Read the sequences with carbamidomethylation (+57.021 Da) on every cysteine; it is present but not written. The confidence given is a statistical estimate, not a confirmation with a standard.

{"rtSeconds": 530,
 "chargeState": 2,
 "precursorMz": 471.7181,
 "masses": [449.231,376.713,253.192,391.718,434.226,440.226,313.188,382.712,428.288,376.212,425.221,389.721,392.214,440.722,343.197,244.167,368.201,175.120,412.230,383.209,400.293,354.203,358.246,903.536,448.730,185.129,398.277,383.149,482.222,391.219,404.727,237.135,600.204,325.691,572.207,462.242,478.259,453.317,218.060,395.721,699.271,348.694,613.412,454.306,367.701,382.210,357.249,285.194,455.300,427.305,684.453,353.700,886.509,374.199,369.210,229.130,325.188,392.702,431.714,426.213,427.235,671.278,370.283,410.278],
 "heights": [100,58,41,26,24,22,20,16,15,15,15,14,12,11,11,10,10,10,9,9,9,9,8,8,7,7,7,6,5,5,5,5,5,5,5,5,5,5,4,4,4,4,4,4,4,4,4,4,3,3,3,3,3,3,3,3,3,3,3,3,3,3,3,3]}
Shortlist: unidentified

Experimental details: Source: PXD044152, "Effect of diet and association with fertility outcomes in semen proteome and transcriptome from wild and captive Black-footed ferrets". The analysed material came from Mustela nigripes. Sample conditions: material: semen (pooled by diet group); method: C18 nanoLC 60 min, Orbitrap Exploris 480, data-dependent acquisition. The sample was digested using trypsin.